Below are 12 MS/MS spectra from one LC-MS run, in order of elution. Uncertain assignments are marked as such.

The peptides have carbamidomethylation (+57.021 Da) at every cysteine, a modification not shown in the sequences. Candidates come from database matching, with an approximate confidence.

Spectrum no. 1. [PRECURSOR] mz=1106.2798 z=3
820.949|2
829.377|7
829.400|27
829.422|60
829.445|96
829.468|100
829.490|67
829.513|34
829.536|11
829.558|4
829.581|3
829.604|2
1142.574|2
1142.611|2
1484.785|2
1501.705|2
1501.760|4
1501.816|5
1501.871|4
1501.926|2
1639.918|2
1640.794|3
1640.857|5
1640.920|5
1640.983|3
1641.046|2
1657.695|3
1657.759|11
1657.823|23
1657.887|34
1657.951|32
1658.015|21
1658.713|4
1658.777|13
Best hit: none found

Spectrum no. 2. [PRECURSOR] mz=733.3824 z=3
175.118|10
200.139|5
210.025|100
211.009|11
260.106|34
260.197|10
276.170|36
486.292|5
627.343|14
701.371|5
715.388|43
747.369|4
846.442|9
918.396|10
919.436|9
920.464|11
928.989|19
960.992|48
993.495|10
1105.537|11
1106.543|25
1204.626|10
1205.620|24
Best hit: FKAEASLKEQAFVM(ox)NPEIK via the M+2 peak (prob. 90%)
Annotated peaks: {"y2": 260.20, "b2": 276.17, "y4": 486.29, "y6": 747.37, "y7": 846.44, "y17-CH4SO++": 928.99, "y17++": 960.99, "y8": 993.50}

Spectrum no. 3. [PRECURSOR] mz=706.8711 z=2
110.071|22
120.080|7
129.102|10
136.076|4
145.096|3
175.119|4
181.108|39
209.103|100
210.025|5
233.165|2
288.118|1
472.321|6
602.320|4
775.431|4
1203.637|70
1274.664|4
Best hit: HAPSMLTSDLALR via the M+1 peak (prob. 70%); or HAPAM(ox)LTSDLALR via the M+1 peak (prob. 15%)
Annotated peaks, taking the likeliest candidate: {"imm H": 110.07, "y1": 175.12, "a2": 181.11, "b2": 209.10, "y4": 472.32, "y11++": 602.32, "y7": 775.43, "y11": 1203.64, "y12": 1274.66}

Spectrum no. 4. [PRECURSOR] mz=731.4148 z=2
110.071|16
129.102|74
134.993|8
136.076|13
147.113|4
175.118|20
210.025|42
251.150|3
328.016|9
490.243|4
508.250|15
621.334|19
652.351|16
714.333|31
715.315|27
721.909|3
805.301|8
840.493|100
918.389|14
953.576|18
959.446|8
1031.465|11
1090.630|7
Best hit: ELQHLPVEVIQR via the M+1 peak (prob. 45%); or ELQHLPVELVQR via the M+1 peak (prob. 45%)
Annotated peaks, taking the likeliest candidate: {"imm H": 110.07, "y1": 175.12, "internal HL": 251.15, "b4-H2O": 490.24, "b4": 508.25, "b5": 621.33, "parent-H2O++": 721.91, "y7": 840.49, "y8": 953.58, "y9": 1090.63}

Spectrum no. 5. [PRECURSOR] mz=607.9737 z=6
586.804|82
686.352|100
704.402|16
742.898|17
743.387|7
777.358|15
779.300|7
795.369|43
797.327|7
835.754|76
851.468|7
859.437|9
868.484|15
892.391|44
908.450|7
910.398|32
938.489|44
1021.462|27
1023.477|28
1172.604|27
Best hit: LDGGGGHAGTSILPEHIKDDGELGAAPHSFSTAGAAVK via the M+2 peak (prob. 60%); or anything else (prob. 40%)
Annotated peaks: {"y12++": 586.80, "y15++": 686.35, "y8": 704.40, "y16++": 742.90, "y25+++": 835.75, "y9": 851.47, "b11-H2O": 892.39, "b11": 910.40, "y10": 938.49, "b12": 1023.48, "y12": 1172.60}

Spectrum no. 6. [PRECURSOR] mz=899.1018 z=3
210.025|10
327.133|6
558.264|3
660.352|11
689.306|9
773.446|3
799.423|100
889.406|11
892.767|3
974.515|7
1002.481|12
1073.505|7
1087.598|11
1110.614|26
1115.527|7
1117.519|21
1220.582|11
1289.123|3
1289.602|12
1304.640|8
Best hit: AEQEKSVDVEVTSAFALNQEQQDK via the M+2 peak (prob. 60%); or anything else (prob. 40%)
Annotated peaks: {"b10++": 558.26, "y7": 889.41, "parent-NH3+++": 892.77, "y8": 1002.48, "y9": 1073.51, "b10": 1115.53, "y10": 1220.58}

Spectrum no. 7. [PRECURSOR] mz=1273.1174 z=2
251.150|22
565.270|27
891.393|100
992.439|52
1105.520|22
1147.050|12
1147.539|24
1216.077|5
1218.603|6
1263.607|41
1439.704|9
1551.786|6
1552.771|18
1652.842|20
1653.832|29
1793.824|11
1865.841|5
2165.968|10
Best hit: IHKN(deam)DAATSNSWLLTPNDEFGGR via the M+1 peak (prob. 50%); or IHKNDAATSNSWLLTPNDEFGGR via the M+2 peak (prob. 25%); or IHKNDAATSN(deam)SWLLTPNDEFGGR via the M+1 peak (prob. 10%)
Annotated peaks, taking the likeliest candidate: {"b2": 251.15, "y5": 565.27, "y8": 891.39, "y9": 992.44, "y10": 1105.52, "y21++": 1147.54, "y22++": 1216.08, "y11": 1218.60, "parent-H2O++": 1263.61, "b13": 1439.70, "b14": 1552.77, "b15": 1653.83, "y16": 1793.82, "y20": 2165.97}

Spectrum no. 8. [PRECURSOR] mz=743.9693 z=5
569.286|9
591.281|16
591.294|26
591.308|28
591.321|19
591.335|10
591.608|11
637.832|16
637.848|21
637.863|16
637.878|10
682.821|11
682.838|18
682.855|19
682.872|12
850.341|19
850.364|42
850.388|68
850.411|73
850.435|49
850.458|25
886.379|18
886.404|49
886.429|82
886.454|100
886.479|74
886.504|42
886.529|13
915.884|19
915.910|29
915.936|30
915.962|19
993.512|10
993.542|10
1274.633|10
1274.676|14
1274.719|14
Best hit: RTEILNASHDLNYGDMIPEEERVVTISHGGYAK via the M+1 peak (prob. 60%); or anything else (prob. 40%)
Annotated peaks: {"b10++": 569.29, "y16+++": 591.31, "b12++": 682.86, "b15++": 850.41, "y16++": 886.45, "b16++": 915.94}

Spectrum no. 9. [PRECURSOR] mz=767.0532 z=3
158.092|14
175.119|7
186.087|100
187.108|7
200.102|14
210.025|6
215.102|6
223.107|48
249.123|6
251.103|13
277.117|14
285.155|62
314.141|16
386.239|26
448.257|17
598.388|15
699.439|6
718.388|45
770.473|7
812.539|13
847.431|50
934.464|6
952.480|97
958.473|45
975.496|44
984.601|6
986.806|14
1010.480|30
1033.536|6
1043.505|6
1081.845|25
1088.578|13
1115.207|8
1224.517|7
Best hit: SYAGYGLAQADLIQEGNVGLMK via the M+1 peak (prob. 90%)
Annotated peaks: {"a2": 223.11, "b2": 251.10, "y4": 448.26, "y7": 718.39, "y8": 847.43, "y9-NH3": 958.47, "y9": 975.50, "y10": 1088.58}

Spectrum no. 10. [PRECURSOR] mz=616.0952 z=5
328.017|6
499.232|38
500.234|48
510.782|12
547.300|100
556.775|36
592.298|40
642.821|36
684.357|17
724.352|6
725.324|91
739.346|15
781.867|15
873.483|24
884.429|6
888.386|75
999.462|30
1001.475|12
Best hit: HFVDPEYLALDNVDYTALDAEHPGFAR via the M+1 peak (prob. 95%)
Annotated peaks: {"b4": 499.23, "y9++": 500.23, "y5": 547.30, "y10++": 556.78, "y11++": 592.30, "y12++": 642.82, "y6": 684.36, "y13++": 724.35, "b6": 725.32, "y14++": 781.87, "y8": 884.43, "b7": 888.39, "y9": 999.46, "b8": 1001.48}

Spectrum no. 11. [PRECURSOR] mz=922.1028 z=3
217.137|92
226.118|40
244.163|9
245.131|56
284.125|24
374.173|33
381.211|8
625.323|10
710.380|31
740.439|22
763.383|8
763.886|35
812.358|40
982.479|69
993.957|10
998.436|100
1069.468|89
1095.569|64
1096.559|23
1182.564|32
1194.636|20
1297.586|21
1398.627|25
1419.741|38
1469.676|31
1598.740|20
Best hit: GPM(ox)QDTYPEGSYPQVIDELTYSVR via the M+3 peak (prob. 60%); or anything else (prob. 40%)
Annotated peaks: {"internal PEG": 284.13, "y5": 625.32, "y12++": 710.38, "y8": 982.48, "y9": 1095.57, "y10": 1194.64, "y12": 1419.74}

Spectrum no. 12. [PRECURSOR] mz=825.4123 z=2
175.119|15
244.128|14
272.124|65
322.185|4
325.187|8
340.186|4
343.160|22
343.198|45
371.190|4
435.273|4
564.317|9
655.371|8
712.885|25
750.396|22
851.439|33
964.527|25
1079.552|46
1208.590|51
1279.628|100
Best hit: VN(deam)GVAEDLTWELFR (prob. 90%)
Annotated peaks: {"y1": 175.12, "a3": 244.13, "b3": 272.12, "y2": 322.19, "internal N(deam)GVA": 343.16, "a4": 343.20, "b4": 371.19, "y3": 435.27, "y4": 564.32, "y5": 750.40, "y6": 851.44, "y7": 964.53, "y8": 1079.55, "y9": 1208.59, "y10": 1279.63}

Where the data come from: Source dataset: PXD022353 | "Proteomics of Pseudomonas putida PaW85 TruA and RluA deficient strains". Origin (species): Pseudomonas putida KT2440. Sample conditions: strain: PaW85 (KT2440 isogenic); material: whole cells; genotype: wild type; medium: M9 glucose + casamino acids; time: mid-log phase. The proteins underwent trypsin digestion. Instrument = LTQ Orbitrap XL.